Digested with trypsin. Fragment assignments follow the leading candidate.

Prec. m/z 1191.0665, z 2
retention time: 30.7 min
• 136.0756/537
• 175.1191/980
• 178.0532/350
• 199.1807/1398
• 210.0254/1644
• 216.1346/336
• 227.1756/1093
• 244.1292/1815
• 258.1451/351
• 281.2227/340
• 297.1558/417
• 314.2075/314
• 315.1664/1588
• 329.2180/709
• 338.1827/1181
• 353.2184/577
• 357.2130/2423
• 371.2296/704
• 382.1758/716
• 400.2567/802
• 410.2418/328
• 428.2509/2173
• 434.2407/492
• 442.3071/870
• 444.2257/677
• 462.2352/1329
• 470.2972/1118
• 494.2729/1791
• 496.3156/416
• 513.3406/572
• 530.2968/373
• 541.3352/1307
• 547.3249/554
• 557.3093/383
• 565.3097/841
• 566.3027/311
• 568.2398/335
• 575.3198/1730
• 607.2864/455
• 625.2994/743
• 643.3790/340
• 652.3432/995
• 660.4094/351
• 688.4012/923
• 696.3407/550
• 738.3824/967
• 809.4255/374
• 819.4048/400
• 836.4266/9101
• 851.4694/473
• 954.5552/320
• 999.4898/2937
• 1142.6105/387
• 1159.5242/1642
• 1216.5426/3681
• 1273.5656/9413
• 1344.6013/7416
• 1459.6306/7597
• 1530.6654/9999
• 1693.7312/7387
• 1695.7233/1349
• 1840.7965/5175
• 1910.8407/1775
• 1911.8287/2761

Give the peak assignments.
* 136.08 = imm(Y)
* 175.12 = y1
* 199.18 = a2
* 227.18 = b2
* 244.13 = internal-SGV
* 258.15 = internal-ISG
* 314.21 = b3
* 315.17 = internal-SGVA
* 338.18 = y2
* 353.22 = b4-H2O
* 357.21 = internal-ISGV
* 371.23 = b4
* 382.18 = internal-AFY
* 470.30 = b5
* 494.27 = y4
* 513.34 = a6
* 541.34 = b6
* 565.31 = y5
* 652.34 = y6
* 660.41 = a7
* 688.40 = b7
* 819.40 = y8-NH3
* 836.43 = y8
* 851.47 = b8
* 999.49 = y9
* 1159.52 = y10
* 1216.54 = y11
* 1273.57 = y12
* 1344.60 = y13
* 1459.63 = y14
* 1530.67 = y15
* 1693.73 = y16
* 1840.80 = y17
* 1911.83 = y18

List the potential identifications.
IISGVAFYADAGGC[Carbamidomethyl]YPSSAGVYR, 0.99

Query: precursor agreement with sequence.
Theoretical m/z 1191.0652; mass error +1.1 ppm.

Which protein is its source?
Uncharacterized protein (ACA1_074730, L8HHH3), residues 56 to 78.

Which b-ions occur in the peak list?
b2, b3, b4, b5, b6, b7 and b8.

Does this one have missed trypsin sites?
It has none.